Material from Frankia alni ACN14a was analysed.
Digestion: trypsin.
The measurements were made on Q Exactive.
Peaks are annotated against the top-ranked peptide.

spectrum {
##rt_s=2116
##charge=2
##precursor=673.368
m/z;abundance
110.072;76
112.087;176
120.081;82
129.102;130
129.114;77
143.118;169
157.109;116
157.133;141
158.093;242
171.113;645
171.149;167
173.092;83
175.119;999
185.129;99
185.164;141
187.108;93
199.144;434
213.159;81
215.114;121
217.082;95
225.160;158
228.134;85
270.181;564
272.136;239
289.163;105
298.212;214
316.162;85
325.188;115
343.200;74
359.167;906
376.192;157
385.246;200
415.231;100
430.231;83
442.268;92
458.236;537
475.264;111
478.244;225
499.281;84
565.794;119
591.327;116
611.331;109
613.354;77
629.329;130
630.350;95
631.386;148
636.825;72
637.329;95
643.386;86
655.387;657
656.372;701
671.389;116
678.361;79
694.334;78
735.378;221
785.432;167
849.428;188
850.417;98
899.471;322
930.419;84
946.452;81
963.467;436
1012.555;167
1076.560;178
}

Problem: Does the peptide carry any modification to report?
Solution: Yes, it carries oxidation on M11.

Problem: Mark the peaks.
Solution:
m/z 175.12: y1
m/z 171.11: b2
m/z 270.18: b3
m/z 963.47: y9
m/z 899.47: y9-CH4SO
m/z 158.09: y1-NH3
m/z 478.24: y4
m/z 735.38: y7
m/z 849.43: y8
m/z 1076.56: y10
m/z 112.09: R-NH3 immonium
m/z 143.12: a2
m/z 785.43: y8-CH4SO
m/z 1012.56: y10-CH4SO
m/z 591.33: y5
m/z 157.11: y1-H2O
m/z 671.39: y7-CH4SO
m/z 678.36: y6
m/z 129.11: R immonium

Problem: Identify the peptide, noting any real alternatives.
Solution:
- VAVINNGSLGM(+15.99)VR, 0.99

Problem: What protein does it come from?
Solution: Acetolactate synthase (ilvI, Q0RDI6), residues 470 to 482.